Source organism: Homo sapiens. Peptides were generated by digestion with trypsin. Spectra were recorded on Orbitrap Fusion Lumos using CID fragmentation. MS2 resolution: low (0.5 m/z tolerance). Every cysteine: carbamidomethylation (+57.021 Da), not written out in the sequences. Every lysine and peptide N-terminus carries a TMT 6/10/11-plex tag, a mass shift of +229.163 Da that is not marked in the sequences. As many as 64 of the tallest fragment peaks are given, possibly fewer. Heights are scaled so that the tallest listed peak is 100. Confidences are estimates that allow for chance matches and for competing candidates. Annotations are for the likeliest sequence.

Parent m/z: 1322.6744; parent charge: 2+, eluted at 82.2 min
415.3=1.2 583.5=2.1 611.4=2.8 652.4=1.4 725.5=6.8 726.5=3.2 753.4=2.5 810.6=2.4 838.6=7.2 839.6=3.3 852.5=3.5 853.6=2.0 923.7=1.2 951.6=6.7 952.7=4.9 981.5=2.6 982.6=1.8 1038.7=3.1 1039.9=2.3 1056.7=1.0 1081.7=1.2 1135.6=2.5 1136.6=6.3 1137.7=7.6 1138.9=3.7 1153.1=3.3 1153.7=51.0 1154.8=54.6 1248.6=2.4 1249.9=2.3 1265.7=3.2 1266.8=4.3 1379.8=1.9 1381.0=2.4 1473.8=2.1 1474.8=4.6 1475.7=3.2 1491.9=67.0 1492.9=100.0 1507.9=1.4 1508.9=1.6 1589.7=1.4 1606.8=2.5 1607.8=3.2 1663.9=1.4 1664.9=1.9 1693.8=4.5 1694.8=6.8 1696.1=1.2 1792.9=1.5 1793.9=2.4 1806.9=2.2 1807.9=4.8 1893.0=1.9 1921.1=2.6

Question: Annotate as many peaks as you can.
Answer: 652.4 is y5, 753.4 is y6 +T, 852.5 is y7 +V, 981.5 is y8 +E, 1137.7 is y10 +GV, 1265.7 is y11 +Q, 1491.9 is y13 +PE, 1606.8 is y14 +D, 1693.8 is y15 +S, 1806.9 is y16 +L, 415.3 is b2 +QG, 611.4 is b4 +PV, 725.5 is b5 +N, 838.6 is b6 +L, 951.6 is b7 +L, 1038.7 is b8 +S, 1153.7 is b9 +D, 1379.8 is b11 +PE, 1507.9 is b12 +Q, 1663.9 is b14 +GV, 1792.9 is b15 +E, 1248.6 is y11-17, 1473.8 is y13-18, 1474.8 is y13-17, 1589.7 is y14-17, 1136.6 is b9-17, 583.5 is a4, 810.6 is a6, 923.7 is a7, 726.5 is b5 13C, 839.6 is b6 13C, 853.6 is y7 13C, 952.7 is b7 13C, 982.6 is y8 13C, 1039.9 is b8 13C, 1475.7 is y13-17 13C, 1508.9 is b12 13C

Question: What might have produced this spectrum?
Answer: QGPVNLLSDPEQGVEVTGQYER - 0.99

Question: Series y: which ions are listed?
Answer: y5, y6, y7, y8, y10, y11, y13, y14, y15 and y16.